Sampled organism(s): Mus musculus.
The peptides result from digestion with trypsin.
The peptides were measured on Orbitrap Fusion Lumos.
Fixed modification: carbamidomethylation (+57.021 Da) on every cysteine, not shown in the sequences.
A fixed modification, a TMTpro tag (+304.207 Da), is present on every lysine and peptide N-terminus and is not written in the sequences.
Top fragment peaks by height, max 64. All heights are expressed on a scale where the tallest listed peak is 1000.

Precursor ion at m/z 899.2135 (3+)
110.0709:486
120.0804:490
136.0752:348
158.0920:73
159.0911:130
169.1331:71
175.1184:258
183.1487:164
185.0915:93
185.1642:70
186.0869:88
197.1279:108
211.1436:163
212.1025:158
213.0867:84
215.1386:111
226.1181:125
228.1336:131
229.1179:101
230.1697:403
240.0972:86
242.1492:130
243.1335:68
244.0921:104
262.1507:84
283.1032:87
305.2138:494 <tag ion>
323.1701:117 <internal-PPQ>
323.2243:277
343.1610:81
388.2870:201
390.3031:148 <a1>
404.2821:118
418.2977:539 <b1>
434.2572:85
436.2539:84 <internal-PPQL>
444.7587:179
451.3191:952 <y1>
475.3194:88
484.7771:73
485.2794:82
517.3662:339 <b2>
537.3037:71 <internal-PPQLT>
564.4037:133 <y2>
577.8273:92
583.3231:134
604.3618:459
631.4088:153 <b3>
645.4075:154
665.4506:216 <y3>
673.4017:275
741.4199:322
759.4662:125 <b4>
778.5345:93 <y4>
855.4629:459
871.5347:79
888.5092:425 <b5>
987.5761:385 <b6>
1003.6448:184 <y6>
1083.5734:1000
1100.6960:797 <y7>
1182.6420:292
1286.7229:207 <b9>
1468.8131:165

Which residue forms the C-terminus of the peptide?
Lysine (K).

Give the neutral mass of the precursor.
2694.619 Da, calculated as (m/z − 1.00728) × 3.

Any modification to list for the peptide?
No, there is none to report.

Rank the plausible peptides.
LVNQEVLADPLVPPQLTIK
How sure: near certain, 99%

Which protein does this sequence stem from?
NADH-ubiquinone oxidoreductase 75 kDa subunit, mitochondrial (Ndufs1, Q91VD9), residues 674 to 692.

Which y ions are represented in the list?
y1, y2, y3, y4, y6 and y7.

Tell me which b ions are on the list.
b1, b2, b3, b4, b5, b6 and b9.